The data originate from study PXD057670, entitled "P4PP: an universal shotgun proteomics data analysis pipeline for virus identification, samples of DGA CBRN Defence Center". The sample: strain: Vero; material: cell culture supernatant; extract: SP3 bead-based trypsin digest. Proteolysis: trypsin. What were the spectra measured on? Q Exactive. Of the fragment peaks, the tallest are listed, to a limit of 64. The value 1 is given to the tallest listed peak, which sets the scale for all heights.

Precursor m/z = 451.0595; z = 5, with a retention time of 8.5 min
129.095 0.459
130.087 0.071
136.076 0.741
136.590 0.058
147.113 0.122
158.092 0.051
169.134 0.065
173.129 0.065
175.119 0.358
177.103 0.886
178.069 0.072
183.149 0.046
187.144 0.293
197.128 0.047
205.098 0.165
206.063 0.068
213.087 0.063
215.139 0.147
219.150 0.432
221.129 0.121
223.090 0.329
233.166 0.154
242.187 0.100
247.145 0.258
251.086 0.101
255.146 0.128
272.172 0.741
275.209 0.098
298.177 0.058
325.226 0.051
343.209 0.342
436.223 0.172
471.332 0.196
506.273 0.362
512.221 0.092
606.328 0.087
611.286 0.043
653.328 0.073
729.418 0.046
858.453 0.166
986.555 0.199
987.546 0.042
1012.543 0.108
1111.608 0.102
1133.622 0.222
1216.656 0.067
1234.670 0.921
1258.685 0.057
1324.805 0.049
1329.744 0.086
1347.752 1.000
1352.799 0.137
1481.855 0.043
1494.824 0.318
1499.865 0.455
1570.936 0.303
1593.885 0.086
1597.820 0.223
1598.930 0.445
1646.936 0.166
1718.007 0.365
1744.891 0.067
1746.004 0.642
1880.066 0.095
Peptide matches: {"FVIKPIDKKAPDFVFYAPR": "90%"}
Modifications: none
Molecular formula: C111H167N25O25
Theoretical neutral mass: 2250.2565 Da
Precursor mass error: +2.0 ppm
Explained intensity: 42%
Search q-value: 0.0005
Observed mass: 2250.261 Da
Residues the ladder does not order: F1-V2, I3-D12
Peak assignments:
136.076	Y immonium
136.590	y2²⁺
158.092	y1-NH3
175.119	y1
219.150	a2
247.145	b2
255.146	y2-NH3
272.172	y2
343.209	y3
506.273	y4
1324.805	a12
1352.799	b12
1481.855	b13-H2O
1499.865	b13
1570.936	a14
1598.930	b14
1718.007	a15
1746.004	b15
Another precursor seems to contribute: GFVFITFKEEEPVKK/4 at m/z 450.25, with y1 147.113, b2 205.098, y2 275.209, y4 471.332, y6 729.418, y7 858.453, y8 986.555, y9 1133.622, y10 1234.670, y11 1347.752, y12 1494.824, y13 1593.885